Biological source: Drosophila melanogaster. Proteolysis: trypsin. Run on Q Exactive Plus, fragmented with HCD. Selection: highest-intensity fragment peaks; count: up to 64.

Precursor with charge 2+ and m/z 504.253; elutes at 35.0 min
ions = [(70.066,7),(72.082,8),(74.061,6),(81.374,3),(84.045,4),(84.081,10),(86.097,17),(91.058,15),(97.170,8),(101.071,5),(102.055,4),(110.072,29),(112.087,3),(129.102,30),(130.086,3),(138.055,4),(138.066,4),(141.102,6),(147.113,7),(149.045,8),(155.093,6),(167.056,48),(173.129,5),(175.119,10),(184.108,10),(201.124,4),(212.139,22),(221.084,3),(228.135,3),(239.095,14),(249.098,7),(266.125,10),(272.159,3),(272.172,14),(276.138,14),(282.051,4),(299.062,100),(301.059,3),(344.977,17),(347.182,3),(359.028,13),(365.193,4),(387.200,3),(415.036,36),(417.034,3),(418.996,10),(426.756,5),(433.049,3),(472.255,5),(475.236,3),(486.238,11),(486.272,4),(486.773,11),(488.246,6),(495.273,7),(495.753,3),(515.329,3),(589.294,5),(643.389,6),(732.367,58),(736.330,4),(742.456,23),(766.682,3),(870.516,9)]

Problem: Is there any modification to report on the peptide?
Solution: Yes, the peptide is modified: oxidation on M1.

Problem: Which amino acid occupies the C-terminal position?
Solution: R, arginine.

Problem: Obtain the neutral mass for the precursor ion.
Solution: The value is 1006.491 Da, the product of (m/z − 1.00728) and 2.

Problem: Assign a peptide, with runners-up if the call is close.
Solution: M[Oxidation]KPFSEPR
Estimated confidence: probable

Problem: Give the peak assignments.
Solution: 70.07 = imm(P), 84.05 = imm(E-H2O), 84.08 = imm(K-NH3), 102.06 = imm(E), 112.09 = imm(R-NH3), 175.12 = y1, 212.14 = b2-CH4SO, 272.17 = y2, 276.14 = b2, 472.26 = parent-CH4SO^2, 488.25 = y4, 732.37 = y6, 736.33 = b6
Probably co-isolated: HQVQVAVAR (2+), giving 266.13 = b2, 365.19 = b3, 515.33 = y5, 643.39 = y6, 742.46 = y7, 870.52 = y8